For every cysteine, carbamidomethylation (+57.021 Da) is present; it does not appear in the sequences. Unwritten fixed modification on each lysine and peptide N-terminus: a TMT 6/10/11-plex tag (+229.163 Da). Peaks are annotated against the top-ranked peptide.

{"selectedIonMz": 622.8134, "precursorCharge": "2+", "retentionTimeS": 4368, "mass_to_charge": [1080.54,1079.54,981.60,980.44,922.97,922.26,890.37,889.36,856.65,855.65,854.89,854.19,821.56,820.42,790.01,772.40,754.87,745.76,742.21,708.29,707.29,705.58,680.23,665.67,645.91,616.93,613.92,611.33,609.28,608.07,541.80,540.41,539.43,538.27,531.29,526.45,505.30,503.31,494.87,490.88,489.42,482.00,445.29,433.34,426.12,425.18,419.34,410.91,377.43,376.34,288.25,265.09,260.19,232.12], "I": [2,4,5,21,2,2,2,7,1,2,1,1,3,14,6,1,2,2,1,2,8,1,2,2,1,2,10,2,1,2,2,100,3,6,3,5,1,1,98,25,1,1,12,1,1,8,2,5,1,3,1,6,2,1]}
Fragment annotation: 980.44 (b7+), 820.42 (b6+), 613.92 (prec-H2O++), 707.29 (b5+), 425.18 (y3+), 265.09 (y2+), 538.27 (y4+), 981.60 (b7+ isotope), 1079.54 (b8+), 821.56 (b6+ isotope), 539.43 (y4+ isotope), 708.29 (b5+ isotope), 1080.54 (b8+ isotope), 426.12 (y3+ isotope)
First choice: SGEGFLCVF
Estimated confidence: firm
Modified residues: only the fixed ones | Monoisotopic mass: 1243.6110 Da | Mass error: +1.0 ppm | Explained intensity: 23% | From protein: Ras-related protein Ral-A (RALA, P11233) | Taxon: Homo sapiens | Termini: one end was not made by the enzyme

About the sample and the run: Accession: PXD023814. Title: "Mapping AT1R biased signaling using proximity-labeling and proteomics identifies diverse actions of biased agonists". Taxon: Homo sapiens. Sample conditions: material: cells (streptavidin-enriched proximity-labeled proteins); genotype: doxycycline-inducible AT1R-APEX overexpression; extract: biotin-streptavidin enrichment; method: TMT multiplexed labeling, Orbitrap. The sample was digested using trypsin. Which fragmentation method? CID. Expect fragment mass errors of up to 0.5 m/z.